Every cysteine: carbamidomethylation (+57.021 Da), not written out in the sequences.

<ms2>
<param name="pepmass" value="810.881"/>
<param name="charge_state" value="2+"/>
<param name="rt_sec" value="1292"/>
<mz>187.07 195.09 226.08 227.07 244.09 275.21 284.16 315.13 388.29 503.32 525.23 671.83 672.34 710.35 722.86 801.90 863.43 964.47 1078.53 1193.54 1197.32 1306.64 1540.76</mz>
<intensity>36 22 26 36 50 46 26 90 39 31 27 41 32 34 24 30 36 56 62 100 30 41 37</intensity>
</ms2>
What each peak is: 275.21 (y2 +KK) | 388.29 (y3 +L) | 503.32 (y4 +D) | 863.43 (y7 +NDM) | 964.47 (y8 +T) | 1078.53 (y9 +N) | 1193.54 (y10 +D) | 1306.64 (y11 +L) | 244.09 (b2 +QD) | 315.13 (b3 +A) | 226.08 (b2-H2O) | 227.07 (b2-NH3) | 525.23 (b5-H2O) | 187.07 (int DA)
ID: QDALDNTNDMDLKK
Reliability: 99%
Mods: none | Theoretical neutral mass: 1619.7461 Da | Explained intensity: 71% | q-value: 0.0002 | Residues the ladder does not order: Q1-D2, N8-M10

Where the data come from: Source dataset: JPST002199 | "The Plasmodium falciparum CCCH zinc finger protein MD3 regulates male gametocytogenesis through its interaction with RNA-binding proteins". Experimental condition: organism: Plasmodium falciparum. The peptides come from proteins digested with trypsin. Fragmentation was carried out by HCD.